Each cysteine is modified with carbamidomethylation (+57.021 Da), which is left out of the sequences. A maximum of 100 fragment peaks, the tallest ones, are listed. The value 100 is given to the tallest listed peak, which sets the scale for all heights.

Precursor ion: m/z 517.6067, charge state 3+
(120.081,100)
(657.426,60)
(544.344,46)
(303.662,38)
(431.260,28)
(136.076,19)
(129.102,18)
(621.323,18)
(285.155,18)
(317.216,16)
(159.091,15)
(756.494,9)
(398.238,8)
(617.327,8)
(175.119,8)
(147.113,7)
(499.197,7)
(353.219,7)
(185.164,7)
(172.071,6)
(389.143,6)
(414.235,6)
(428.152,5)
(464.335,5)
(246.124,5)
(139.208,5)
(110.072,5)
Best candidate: MSWDGAFVILNGLK (probable)
Mods: none | Calculated monoisotopic mass: 1549.7963 Da | Explained intensity: 72% | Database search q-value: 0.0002 | Protein: RIP metalloprotease (IGS65_009450, A0AAX1K2A9) | Location: 301-314 | Protein's organism: Streptococcus mutans | Observed mass: 1549.798 Da
Marked peaks: 147.113 y1; 317.216 y3; 431.260 y4; 544.344 y5; 657.426 y6; 756.494 y7; 129.102 y1-H2O; 414.235 y4-NH3; 172.071 internal NG; 285.155 internal LNG; 389.143 internal SWD; 398.238 internal ILNG; 120.081 imm F; 159.091 imm W

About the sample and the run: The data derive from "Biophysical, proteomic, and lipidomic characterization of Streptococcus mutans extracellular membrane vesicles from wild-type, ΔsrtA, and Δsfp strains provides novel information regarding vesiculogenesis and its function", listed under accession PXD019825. Sample organism: Streptococcus mutans serotype C. Conditions of this sample: material: cytoplasmic membrane; medium: Terleckyj defined medium; genotype: wild type. The enzyme used for digestion was trypsin. The experiment used Q Exactive HF as its mass spectrometer.